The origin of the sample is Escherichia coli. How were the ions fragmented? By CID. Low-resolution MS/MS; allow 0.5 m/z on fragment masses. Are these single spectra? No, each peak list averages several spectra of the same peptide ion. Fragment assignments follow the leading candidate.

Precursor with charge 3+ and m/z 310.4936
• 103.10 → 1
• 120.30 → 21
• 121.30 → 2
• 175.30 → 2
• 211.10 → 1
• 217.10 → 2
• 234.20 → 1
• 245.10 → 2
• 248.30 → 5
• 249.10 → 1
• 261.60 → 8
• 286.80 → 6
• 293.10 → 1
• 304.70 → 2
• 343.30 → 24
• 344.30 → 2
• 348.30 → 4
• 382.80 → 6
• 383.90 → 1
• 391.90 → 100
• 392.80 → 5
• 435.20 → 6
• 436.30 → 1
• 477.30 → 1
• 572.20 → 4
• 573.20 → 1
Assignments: y3 +EMR = 435.20; y4 +H = 572.20; y4^2 = 286.80; y5^2 +L = 343.30; y6^2 +P = 391.90; y6^3 = 261.60; b4^2 = 248.30; y6-H2O^2 = 382.80; y3 iso1 = 436.30; y4 iso1 = 573.20
Assignment: FPLHEMR
Estimated confidence: almost certain, 99%
Modified residues: none
Chemical formula: C42H64N12O10S
Residues whose order the peaks leave open: E5-R7